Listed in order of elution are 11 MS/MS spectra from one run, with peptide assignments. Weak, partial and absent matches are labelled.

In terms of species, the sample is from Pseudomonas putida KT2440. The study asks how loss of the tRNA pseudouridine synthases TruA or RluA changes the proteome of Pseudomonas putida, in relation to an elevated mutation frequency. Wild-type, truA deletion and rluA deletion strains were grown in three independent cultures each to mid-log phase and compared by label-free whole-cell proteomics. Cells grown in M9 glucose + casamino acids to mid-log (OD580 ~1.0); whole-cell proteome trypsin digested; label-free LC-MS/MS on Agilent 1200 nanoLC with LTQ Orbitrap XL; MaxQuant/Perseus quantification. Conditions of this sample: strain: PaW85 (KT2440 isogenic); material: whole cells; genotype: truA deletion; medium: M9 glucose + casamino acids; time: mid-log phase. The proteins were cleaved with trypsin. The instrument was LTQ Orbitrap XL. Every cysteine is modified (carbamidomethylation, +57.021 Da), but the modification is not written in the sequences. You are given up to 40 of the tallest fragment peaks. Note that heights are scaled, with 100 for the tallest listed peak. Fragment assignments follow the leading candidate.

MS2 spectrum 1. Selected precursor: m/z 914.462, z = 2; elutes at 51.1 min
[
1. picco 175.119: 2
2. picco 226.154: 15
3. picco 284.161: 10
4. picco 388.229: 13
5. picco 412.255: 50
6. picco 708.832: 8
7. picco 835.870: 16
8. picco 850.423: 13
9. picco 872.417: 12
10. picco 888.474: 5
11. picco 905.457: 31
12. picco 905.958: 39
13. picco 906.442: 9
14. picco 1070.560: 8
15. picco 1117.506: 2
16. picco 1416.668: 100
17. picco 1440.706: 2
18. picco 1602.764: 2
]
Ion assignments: 175.119: y1 +R | 388.229: y4 +AAA | 872.417: y9 | 1117.506: y12 +SAS | 1416.668: y15 +PTT | 708.832: y15²⁺ | 1602.764: y17 +SV | 850.423: y18²⁺ +P | 226.154: b2 +KP | 412.255: b4 +SV | 1440.706: b15 | 905.457: prec-H2O²⁺ | 905.958: prec-NH3²⁺ | 284.161: internal-PSV
Hits:
1. KPSVPTTSASPSANDAAAR (confidence 90%)
Calculated mass: 1826.9123 Da; Bond coverage: 7 of 18; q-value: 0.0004; Species: Pseudomonas putida

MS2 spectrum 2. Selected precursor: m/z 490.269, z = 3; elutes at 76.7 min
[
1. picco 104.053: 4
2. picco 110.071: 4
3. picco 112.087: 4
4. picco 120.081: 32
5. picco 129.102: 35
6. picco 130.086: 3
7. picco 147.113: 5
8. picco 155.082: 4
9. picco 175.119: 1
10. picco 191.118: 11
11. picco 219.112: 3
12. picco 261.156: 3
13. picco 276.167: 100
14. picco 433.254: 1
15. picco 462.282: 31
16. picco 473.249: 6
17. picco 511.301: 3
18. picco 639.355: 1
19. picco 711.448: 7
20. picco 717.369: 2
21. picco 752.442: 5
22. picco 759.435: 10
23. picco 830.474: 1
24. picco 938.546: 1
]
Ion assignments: 147.113: y1 +K | 261.156: y2 +N | 511.301: y4 +HL | 639.355: y5 +Q | 752.442: y6 +I | 938.546: y8 +SV | 717.369: b7 | 129.102: y1-H2O | 130.086: y1-NH3 | 104.053: Imm-M | 110.071: Imm-H
Hits:
1. MKGDVSVIQHLNK (confidence 90%)
Calculated mass: 1467.7868 Da; Bond coverage: 6 of 12; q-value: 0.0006; Species: Pseudomonas putida

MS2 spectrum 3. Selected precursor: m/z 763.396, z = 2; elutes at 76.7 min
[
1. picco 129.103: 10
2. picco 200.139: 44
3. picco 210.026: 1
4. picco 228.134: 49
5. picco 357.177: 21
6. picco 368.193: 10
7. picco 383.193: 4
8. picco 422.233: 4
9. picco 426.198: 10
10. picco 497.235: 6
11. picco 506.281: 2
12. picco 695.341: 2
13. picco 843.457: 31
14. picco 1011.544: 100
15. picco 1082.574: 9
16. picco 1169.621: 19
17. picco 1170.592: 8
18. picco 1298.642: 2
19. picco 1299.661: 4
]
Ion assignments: 843.457: y9 | 422.233: y9²⁺ | 1011.544: y11 +PA | 506.281: y11²⁺ | 1082.574: y12 +A | 1169.621: y13 +S | 1298.642: y14 +E | 228.134: b2 +NL | 357.177: b3 +E | 129.103: y1-H2O | 426.198: b4-H2O | 497.235: b5-H2O | 200.139: a2
Hits:
1. NLESAPAPETAGAVAK (confidence 90%)
Calculated mass: 1524.7784 Da; Bond coverage: 5 of 15; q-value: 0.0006; Species: Pseudomonas putida

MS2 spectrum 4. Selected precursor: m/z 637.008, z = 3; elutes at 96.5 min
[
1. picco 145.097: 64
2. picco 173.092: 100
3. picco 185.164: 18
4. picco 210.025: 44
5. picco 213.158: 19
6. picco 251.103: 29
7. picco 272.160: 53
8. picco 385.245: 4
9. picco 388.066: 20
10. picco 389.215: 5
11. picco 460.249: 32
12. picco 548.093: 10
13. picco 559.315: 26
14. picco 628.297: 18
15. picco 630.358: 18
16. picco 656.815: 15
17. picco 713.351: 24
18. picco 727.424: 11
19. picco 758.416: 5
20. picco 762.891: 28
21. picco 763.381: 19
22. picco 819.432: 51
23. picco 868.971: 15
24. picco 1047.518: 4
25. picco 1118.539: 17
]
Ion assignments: 389.215: y3 +NQK | 460.249: y4 +A | 559.315: y5 +V | 630.358: y6 +A | 758.416: y8 +GA | 1047.518: y11 +DSS | 1118.539: y12 +A | 628.297: y13²⁺ +H | 656.815: y14²⁺ +G | 713.351: y15²⁺ +L | 762.891: y16²⁺ +V | 819.432: y17²⁺ +L | 868.971: y18²⁺ +V | 173.092: b2 +TA | 272.160: b3 +V | 385.245: b4 +L | 145.097: a2 | 185.164: internal-VL-CO | 213.158: internal-VL
Hits:
1. TAVLVLGHADSSGAAVANQK (confidence 99%)
Calculated mass: 1908.0065 Da; Bond coverage: 13 of 19; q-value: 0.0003; Species: Pseudomonas putida

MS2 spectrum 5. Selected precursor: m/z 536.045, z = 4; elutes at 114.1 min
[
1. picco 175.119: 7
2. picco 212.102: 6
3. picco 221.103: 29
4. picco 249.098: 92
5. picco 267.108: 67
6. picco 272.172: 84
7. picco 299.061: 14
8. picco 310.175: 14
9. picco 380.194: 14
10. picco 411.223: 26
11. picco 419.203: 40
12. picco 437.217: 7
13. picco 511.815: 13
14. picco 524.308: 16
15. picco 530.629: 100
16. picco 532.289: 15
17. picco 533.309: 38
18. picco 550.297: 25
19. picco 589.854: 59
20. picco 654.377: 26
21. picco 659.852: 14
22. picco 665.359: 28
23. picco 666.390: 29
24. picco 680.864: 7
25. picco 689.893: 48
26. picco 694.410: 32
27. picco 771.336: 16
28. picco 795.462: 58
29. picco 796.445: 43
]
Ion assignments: 310.175: y2 +YK | 411.223: y3 +T | 524.308: y4 +I | 694.410: y6 +GI | 795.462: y7 +T | 511.815: y9²⁺ +VK | 796.445: y14²⁺ | 267.108: b2 +EH | 380.194: b3 +L | 437.217: b4 +G | 550.297: b5 +L | 249.098: b2-H2O | 419.203: b4-H2O | 532.289: b5-H2O | 212.102: internal-PN
Hits:
1. EHLGLPNKDDVKTGIITYK (confidence 99%)
Calculated mass: 2140.1528 Da; Bond coverage: 10 of 18; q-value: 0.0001; Species: Pseudomonas putida

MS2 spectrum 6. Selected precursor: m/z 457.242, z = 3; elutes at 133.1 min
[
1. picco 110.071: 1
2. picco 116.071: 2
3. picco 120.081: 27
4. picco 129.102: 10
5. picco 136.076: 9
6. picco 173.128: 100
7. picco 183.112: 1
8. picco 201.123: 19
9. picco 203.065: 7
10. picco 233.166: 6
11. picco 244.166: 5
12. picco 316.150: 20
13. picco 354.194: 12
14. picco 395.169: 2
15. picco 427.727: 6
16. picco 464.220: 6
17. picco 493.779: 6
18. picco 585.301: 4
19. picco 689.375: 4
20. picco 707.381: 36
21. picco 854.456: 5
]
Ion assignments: 244.166: y2 +PK | 707.381: y6 | 354.194: y6²⁺ | 854.456: y7 +F | 427.727: y7²⁺ | 585.301: y10²⁺ +SDL | 201.123: b2 +SL | 129.102: y1-H2O | 689.375: y6-H2O | 183.112: b2-H2O | 173.128: a2 | 203.065: internal-SD | 316.150: internal-LSD | 110.071: Imm-H | 120.081: Imm-F
Hits:
1. SLSDLFPQHTPK (confidence 90%)
Calculated mass: 1368.7038 Da; Bond coverage: 4 of 11; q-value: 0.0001; Species: Pseudomonas putida

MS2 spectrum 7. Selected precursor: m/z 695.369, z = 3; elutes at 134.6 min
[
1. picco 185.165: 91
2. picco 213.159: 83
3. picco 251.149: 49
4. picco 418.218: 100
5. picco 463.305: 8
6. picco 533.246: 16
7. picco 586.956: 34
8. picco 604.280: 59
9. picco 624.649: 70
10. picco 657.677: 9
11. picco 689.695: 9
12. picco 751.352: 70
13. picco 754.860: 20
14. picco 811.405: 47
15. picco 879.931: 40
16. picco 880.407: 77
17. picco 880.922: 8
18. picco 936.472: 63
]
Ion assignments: 418.218: y3 +GWR | 533.246: y4 +D | 604.280: y5 +A | 751.352: y6 +F | 880.407: y7 +E | 754.860: y12²⁺ | 811.405: y13²⁺ +L | 879.931: y14²⁺ +H | 586.956: y14³⁺ | 936.472: y15²⁺ +L | 624.649: y15³⁺ | 657.677: y16³⁺ +V | 213.159: b2 +IV | 463.305: b4 +LH | 185.165: a2 | 689.695: prec-NH3³⁺ | 251.149: internal-LH
Hits:
1. IVLHLKKDEQEFADGWR (confidence 99%)
Calculated mass: 2083.0851 Da; Bond coverage: 10 of 16; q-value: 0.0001; Species: Pseudomonas putida

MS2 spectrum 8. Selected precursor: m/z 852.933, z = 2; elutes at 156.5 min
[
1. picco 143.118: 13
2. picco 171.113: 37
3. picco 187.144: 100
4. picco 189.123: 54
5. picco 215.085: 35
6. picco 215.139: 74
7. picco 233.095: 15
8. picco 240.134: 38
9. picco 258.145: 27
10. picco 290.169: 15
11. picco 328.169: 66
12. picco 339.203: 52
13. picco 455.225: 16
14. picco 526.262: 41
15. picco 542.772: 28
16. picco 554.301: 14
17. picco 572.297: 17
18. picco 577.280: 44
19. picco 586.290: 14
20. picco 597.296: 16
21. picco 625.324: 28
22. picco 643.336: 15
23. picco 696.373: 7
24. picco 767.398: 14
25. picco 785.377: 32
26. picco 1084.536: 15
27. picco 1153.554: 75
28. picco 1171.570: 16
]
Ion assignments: 189.123: y2 +IG | 290.169: y3 +T | 171.113: b2 +AV | 258.145: b3 +S | 572.297: b6 +VNT | 643.336: b7 +A | 1084.536: b13 | 1171.570: b14 +S | 240.134: b3-H2O | 339.203: b4-H2O | 625.324: b7-H2O | 696.373: b8-H2O | 767.398: b9-H2O | 1153.554: b14-H2O | 143.118: a2 | 187.144: internal-TI-CO | 215.085: internal-MT-H2O | 215.139: internal-TI | 233.095: internal-MT
Hits:
1. AVSVNTAAAGGNASLMTIG (confidence 90%)
Calculated mass: 1703.8512 Da; Bond coverage: 8 of 18; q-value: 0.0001; Species: Pseudomonas putida

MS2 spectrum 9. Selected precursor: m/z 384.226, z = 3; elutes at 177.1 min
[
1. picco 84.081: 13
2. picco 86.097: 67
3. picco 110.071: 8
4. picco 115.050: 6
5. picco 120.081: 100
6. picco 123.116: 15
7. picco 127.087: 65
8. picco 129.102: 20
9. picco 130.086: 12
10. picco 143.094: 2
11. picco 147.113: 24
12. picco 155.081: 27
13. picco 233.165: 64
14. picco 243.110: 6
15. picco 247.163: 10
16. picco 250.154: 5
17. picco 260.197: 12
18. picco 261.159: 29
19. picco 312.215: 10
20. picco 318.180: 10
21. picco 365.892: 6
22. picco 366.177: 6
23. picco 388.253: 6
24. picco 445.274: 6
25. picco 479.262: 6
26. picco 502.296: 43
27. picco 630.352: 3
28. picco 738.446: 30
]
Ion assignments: 147.113: y1 +K | 260.197: y2 +L | 388.253: y4 +GA | 445.274: y5 +G | 502.296: y6 +G | 630.352: y8 +GA | 261.159: b2 +FL | 129.102: y1-H2O | 130.086: y1-NH3 | 233.165: a2 | 115.050: internal-GG | 243.110: internal-GAGG | 318.180: internal-FIG | 84.081: Imm-K-NH3 | 86.097: Imm-L/I | 120.081: Imm-F
Hits:
1. FLFIGAGGGALK (confidence 99%)
Calculated mass: 1149.6546 Da; Bond coverage: 7 of 11; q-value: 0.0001; Species: Pseudomonas putida

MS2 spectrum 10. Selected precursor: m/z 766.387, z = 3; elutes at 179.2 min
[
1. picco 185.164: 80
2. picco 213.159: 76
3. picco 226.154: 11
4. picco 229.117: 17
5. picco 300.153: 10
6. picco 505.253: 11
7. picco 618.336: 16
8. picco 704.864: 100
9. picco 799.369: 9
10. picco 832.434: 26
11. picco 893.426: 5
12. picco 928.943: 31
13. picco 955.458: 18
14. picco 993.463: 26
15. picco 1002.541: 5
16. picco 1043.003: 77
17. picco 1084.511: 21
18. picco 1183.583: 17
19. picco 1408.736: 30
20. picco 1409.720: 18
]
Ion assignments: 799.369: y6 | 955.458: y8 +GV | 1084.511: y9 +E | 1183.583: y10 +V | 1408.736: y12 +PK | 704.864: y12²⁺ | 893.426: y15²⁺ +FDD | 928.943: y16²⁺ +A | 993.463: y17²⁺ +E | 1043.003: y18²⁺ +V | 213.159: b2 +IV | 185.164: a2 | 226.154: internal-PK | 229.117: internal-VE | 300.153: internal-VEA
Hits:
1. IVVEAFDDPKVEGVTCYLSR (confidence 90%)
Calculated mass: 2296.1409 Da; Bond coverage: 9 of 19; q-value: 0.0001; Species: Pseudomonas putida

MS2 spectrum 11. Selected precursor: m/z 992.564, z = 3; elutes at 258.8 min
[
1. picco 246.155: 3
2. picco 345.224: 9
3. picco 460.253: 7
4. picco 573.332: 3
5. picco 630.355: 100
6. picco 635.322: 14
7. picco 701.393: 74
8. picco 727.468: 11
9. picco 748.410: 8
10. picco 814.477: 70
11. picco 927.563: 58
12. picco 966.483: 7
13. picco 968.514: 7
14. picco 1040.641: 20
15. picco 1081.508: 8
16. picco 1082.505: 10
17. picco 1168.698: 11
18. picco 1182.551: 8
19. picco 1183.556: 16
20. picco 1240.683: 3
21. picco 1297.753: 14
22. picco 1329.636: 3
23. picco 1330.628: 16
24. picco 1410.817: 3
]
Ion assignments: 246.155: y2 +AR | 345.224: y3 +V | 460.253: y4 +D | 573.332: y5 +L | 630.355: y6 +G | 701.393: y7 +A | 814.477: y8 +L | 927.563: y9 +I | 1040.641: y10 +L | 1168.698: y11 +Q | 1297.753: y12 +E | 1410.817: y13 +I | 727.468: b7 | 1240.683: b13 | 968.514: b19²⁺
Hits:
1. TKIVATLGPASNSPEVIEQLILAGLDVAR (confidence 50%)
2. TKIVATLGPASNSPEVLEQLILAGLDVAR (confidence 50%)